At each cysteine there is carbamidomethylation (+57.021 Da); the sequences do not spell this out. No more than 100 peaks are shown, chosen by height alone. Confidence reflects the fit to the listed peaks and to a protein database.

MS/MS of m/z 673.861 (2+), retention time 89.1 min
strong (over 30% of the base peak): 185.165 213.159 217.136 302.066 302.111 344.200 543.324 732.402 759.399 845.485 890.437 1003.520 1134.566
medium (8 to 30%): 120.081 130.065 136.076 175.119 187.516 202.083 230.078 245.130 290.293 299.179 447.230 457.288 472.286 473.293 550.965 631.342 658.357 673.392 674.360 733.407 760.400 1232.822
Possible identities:
1. LVMLMTDAPSIR (prob. 99%)
Modifications: none
Share of listed intensity explained: 63%
Taxon: Liquorilactobacillus hordei
Order not shown by the fragments: L1-V2, P9-I11
Identified fragments: y1 175.119, a2 185.165, b2 213.159, internal-ML-CO 217.136, internal-ML 245.130, b3 344.200, b4 457.288, y4 472.286, y4 M+1 473.293, y5 543.324, y6 658.357, y7 759.399, y7 M+1 760.400, y8 890.437, y9 1003.520, y10 1134.566

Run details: The sample: organism: Liquorilactobacillus hordei; strain: TMW 1.1822; material: whole culture cells; treatment: none (single culture); time: 10 hour; medium: water kefir medium. Digestion: trypsin. Run on Q Exactive HF, fragmented with HCD.